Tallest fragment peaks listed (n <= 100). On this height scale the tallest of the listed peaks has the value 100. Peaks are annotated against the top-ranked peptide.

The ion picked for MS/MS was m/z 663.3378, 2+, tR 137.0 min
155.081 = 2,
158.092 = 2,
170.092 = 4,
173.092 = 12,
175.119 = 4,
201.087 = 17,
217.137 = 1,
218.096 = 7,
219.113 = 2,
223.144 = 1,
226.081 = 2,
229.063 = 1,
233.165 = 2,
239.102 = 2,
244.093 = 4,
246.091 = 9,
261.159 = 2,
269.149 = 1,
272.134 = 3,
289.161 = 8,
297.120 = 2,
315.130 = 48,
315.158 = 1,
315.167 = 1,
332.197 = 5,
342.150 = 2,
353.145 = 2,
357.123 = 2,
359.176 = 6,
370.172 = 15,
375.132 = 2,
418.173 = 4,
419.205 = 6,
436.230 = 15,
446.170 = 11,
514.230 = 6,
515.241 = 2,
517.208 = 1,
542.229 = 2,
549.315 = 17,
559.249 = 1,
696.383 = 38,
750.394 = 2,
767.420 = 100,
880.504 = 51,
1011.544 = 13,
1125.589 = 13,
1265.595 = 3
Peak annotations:
175.119 y1 +R
289.161 y3 +GG
436.230 y4 +F
549.315 y5 +L
696.383 y6 +F
767.420 y7 +A
880.504 y8 +I
1011.544 y9 +M
1125.589 y10 +N
201.087 b2 +AE
315.130 b3 +N
446.170 b4 +M
559.249 b5 +I
158.092 y1-NH3
272.134 y3-NH3
419.205 y4-NH3
750.394 y7-NH3
297.120 b3-H2O
542.229 b5-NH3
173.092 a2
418.173 a4
218.096 int NM-CO
219.113 int AF
226.081 int EN-H2O
233.165 int FL-CO
244.093 int EN
246.091 int NM
261.159 int FL
332.197 int IAF
357.123 int ENM-H2O
359.176 int NMI
375.132 int ENM
Ranking:
* AENMIAFLFGGR (prob. 0.99)
Molecular formula: C60H92N16O16S
Calculated mass: 1324.6598 Da
Error: +0.9 ppm
Neutral mass: 1324.661 Da

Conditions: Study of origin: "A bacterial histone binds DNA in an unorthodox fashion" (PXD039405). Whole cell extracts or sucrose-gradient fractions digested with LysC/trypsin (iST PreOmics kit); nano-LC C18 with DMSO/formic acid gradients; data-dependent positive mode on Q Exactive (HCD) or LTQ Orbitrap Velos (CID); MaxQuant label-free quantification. Proteins were digested with trypsin. Fragmentation = HCD.